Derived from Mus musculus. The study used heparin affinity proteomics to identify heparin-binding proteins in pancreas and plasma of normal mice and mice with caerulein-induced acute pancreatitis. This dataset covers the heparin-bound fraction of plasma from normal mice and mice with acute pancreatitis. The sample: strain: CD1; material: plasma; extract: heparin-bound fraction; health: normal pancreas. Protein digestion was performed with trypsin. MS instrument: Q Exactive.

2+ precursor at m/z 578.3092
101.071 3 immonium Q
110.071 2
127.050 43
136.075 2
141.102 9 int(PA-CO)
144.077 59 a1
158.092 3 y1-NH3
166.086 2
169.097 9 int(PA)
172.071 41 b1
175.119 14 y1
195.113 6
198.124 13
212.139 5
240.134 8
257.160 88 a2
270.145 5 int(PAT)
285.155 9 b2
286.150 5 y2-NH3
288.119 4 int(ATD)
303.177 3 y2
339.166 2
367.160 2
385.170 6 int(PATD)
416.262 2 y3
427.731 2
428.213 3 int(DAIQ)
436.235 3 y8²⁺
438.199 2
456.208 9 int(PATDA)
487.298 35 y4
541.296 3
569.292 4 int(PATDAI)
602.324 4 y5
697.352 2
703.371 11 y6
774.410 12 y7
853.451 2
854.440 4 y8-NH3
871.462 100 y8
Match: (cam)-NLPATDAIQR
P(correct): 90%
Elemental formula: C48H82N16O17 | Calculated mass: 1154.6044 Da | Cleavages seen: 9 of 9